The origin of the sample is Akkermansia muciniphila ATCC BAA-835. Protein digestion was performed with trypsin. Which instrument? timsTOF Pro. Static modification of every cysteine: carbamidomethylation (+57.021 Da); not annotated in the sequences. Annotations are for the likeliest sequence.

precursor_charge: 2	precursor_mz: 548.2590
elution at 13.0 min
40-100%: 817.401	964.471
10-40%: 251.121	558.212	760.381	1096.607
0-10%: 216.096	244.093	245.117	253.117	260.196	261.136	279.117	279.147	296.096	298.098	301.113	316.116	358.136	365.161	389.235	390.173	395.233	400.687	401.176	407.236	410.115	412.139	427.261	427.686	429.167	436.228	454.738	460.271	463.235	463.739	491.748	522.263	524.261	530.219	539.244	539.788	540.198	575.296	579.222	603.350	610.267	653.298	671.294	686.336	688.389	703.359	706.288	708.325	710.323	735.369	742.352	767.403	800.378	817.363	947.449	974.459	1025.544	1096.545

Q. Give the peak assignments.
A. 260.196 y2 +LK, 389.235 y3 +E, 460.271 y4 +A, 575.296 y5 +D, 703.359 y6 +Q, 760.381 y7 +G, 817.401 y8 +G, 964.471 y9 +F, 279.117 b2 +MF, 279.147 y5-H2O 2+, 686.336 y6-NH3, 800.378 y8-NH3, 400.687 y8-NH3 2+, 947.449 y9-NH3, 251.121 a2, 216.096 int QD-CO, 244.093 int QD, 301.113 int GQD, 358.136 int GGQD, 390.173 int FGGQ

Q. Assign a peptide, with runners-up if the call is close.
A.
1. MFGGQDAELK | 99%

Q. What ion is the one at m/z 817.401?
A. Ion: y8. m/z: 817.401. Corresponds to the last 8 residues (GGQDAELK), charge 1+.

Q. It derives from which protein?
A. exo-alpha-sialidase (Amuc_1835, B2UN42), residues 62 to 71.